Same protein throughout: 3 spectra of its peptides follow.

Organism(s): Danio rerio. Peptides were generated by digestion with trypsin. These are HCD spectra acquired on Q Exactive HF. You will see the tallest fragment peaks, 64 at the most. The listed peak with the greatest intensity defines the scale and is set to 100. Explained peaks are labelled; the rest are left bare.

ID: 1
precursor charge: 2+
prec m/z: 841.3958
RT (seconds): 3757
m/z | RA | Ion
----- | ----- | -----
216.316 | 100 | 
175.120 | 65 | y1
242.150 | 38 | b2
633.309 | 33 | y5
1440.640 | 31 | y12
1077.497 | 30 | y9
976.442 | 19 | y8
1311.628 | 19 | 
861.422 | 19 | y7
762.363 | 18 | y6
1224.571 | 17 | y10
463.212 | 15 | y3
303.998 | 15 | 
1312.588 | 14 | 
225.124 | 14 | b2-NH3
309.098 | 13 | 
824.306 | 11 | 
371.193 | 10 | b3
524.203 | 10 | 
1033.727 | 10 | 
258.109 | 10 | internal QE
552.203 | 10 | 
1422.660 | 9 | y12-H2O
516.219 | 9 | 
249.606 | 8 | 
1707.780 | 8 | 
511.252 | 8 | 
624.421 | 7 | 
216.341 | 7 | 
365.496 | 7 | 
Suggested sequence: IQESFTDVEGLC(cam)QR - near certain, 99%

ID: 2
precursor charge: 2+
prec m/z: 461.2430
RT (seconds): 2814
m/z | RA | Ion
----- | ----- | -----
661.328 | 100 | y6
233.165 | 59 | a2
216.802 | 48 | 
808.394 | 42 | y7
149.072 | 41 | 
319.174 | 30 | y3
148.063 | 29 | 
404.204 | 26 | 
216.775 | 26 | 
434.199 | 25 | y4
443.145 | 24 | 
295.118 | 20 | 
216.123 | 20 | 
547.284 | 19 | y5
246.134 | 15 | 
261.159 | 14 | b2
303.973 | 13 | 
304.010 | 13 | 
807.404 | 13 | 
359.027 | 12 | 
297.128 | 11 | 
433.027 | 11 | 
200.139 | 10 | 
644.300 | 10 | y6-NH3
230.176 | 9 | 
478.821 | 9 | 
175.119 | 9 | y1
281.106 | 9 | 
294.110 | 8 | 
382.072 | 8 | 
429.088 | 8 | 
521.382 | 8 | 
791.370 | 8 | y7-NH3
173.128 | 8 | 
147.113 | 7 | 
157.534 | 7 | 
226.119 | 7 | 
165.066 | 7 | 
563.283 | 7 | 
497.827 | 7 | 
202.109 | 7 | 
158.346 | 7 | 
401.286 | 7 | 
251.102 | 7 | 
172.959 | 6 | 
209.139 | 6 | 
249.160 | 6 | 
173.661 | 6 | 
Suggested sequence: IFNIDSGR - near certain, 99%

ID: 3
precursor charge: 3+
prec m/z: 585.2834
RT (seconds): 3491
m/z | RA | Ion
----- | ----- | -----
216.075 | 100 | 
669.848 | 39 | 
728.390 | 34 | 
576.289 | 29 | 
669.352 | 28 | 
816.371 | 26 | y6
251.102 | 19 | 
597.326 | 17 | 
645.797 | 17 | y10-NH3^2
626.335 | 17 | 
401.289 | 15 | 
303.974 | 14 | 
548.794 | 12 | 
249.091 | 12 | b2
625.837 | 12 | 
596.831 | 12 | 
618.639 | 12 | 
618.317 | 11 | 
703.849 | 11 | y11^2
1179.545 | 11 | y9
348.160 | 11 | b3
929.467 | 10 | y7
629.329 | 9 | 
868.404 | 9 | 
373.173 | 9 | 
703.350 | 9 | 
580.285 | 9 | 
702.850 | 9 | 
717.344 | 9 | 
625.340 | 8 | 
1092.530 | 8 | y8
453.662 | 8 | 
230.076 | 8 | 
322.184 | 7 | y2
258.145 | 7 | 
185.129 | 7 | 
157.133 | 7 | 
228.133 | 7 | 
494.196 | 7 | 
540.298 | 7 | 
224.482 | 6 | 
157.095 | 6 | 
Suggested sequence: M(ox)TVVQSYINDQHFR - near certain, 99%

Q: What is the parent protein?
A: Plasma membrane calcium-transporting ATPase 3b isoform X1 (atp2b3b, A0AC58IK22).

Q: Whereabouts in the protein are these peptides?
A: IQESFTDVEGLCQR (56-69), MTVVQSYINDQHFR (508-521), IFNIDSGR (975-982).

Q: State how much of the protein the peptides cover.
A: Together they cover 36 out of 1277 residues (3%).